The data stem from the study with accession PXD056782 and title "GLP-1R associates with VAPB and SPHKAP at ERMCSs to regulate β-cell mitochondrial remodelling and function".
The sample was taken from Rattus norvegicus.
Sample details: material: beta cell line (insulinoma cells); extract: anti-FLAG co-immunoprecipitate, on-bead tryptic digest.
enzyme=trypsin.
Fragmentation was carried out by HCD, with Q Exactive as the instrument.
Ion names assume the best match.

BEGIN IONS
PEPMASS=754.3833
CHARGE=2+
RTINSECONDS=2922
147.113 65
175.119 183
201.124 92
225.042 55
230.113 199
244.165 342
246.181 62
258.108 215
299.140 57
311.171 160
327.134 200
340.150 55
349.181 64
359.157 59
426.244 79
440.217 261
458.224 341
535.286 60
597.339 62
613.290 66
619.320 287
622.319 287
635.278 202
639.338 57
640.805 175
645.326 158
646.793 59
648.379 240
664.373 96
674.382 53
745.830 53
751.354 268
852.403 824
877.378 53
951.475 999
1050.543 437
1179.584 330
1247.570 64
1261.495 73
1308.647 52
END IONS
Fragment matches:
175.12: y1 +R
349.18: y3 +SS
535.29: y5 +SV
622.32: y6 +S
751.35: y7 +E
852.40: y8 +T
951.48: y9 +V
1050.54: y10 +V
1179.58: y11 +E
201.12: b2 +VT
458.22: b4 +QE
645.33: y12-H2O²⁺
311.17: b3-H2O
440.22: b4-H2O
639.34: b6-NH3
230.11: int TQ
258.11: int QE
359.16: int TQE
Possible identities:
1) VTQEVVTESSVSSR (0.99)
Mods: none
Theoretical neutral mass: 1506.7526 Da
Matched intensity: 67%
Bond coverage: 10 of 13
Observed mass: 1506.752 Da
Order not fixed by the main ion series: V1-T2, S10-V11